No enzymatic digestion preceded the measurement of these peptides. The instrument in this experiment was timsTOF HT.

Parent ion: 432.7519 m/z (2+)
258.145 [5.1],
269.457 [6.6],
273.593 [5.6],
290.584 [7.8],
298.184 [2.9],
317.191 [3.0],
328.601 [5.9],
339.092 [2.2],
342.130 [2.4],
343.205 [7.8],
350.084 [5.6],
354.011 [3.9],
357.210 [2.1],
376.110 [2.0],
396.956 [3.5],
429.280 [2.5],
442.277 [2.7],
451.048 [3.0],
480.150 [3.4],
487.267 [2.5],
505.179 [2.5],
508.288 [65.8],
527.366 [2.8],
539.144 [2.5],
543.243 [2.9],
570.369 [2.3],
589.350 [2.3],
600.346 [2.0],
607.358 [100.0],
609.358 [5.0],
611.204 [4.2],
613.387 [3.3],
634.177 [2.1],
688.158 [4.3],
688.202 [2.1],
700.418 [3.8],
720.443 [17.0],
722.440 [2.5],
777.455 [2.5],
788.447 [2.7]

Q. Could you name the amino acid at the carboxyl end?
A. F = phenylalanine.

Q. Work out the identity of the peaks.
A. [(508.288, "y4"), (607.358, "y5"), (720.443, "y6"), (777.455, "y7"), (258.145, "b3"), (357.210, "b4"), (600.346, "b6"), (589.350, "y5-H2O"), (442.277, "int(VSRV)")]

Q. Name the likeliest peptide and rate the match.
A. SGLVSRVF, very high

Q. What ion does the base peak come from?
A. Ion y5 is the peak at m/z 607.358: the last 5 residues (VSRVF), charge 1+.